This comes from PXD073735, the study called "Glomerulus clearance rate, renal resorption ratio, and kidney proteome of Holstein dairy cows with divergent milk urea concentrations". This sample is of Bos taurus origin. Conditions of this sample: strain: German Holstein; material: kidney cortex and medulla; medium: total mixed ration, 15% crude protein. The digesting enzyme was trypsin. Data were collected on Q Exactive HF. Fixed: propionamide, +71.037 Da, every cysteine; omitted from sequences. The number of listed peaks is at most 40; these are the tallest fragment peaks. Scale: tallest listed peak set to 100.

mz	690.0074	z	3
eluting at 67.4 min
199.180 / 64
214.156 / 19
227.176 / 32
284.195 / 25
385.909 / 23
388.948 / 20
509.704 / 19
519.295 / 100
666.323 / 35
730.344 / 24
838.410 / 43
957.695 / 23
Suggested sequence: IIGLDQVAGM[+15.9949]SETAM[+15.9949]PGAFK (very likely, 90%)
PTMs: oxidation on M10 and oxidation on M15 | Chemical formula: C89H146N22O30S2 | Calculated monoisotopic mass: 2067.0017 Da | Precursor mass error: -0.6 ppm | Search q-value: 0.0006 | Residues the ladder does not order: L4-E12, T13-A14, P16-K20
Marked peaks:
ion	m/z
y(5)	519.295
y(6)	666.323
y(8)	838.410
b(2)	227.176
b(3)	284.195
a(2)	199.180